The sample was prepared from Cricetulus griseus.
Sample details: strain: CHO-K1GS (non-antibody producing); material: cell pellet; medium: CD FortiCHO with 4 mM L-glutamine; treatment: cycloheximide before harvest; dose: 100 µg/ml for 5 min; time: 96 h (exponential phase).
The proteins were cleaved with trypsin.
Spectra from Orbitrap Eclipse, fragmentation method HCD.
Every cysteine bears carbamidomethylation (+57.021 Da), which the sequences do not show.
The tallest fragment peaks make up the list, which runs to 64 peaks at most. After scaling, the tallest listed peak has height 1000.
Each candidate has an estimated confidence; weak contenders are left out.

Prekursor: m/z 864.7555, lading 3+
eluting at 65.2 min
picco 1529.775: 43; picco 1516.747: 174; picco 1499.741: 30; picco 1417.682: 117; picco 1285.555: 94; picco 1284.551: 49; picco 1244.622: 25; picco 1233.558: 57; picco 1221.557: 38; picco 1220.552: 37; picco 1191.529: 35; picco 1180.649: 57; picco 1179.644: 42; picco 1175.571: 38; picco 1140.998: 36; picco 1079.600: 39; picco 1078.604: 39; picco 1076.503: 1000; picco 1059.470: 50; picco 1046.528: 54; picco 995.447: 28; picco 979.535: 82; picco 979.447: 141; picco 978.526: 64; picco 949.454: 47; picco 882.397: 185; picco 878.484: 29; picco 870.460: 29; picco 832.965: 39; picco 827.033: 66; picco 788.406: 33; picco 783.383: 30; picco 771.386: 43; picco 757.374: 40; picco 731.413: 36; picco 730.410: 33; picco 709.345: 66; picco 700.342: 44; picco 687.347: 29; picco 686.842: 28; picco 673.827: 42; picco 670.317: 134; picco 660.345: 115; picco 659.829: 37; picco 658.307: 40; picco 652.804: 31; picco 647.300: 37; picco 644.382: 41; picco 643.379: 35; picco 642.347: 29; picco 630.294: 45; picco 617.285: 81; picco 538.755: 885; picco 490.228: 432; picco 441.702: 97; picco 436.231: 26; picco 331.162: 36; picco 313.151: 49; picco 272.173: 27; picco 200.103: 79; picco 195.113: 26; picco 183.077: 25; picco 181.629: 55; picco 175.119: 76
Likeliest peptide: SSSTGNLLDKDDLAVPPPDYGTSSR - 90%
Formula: C109H174N30O43
Intensity explained: 65%
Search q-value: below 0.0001
Order not shown by the fragments: S1-L7, L8-D12, P18-D19, Y20-S24
Annotated peaks: 1076.503 [y10]; 538.755 [y10++]; 490.228 [y9++]; 882.397 [y8]; 1516.747 [b15]; 979.447 [y9]; 670.317 [y6]; 1417.682 [b14]; 441.702 [y8++]; 617.285 [b12++]; 175.119 [y1]; 709.345 [b14++]; 1233.558 [b12]; 1059.470 [y10-NH3]; 700.342 [b14-H2O++]; 673.827 [b13++]; 1175.571 [y11]; 647.300 [b7]; 195.113 [PP internal]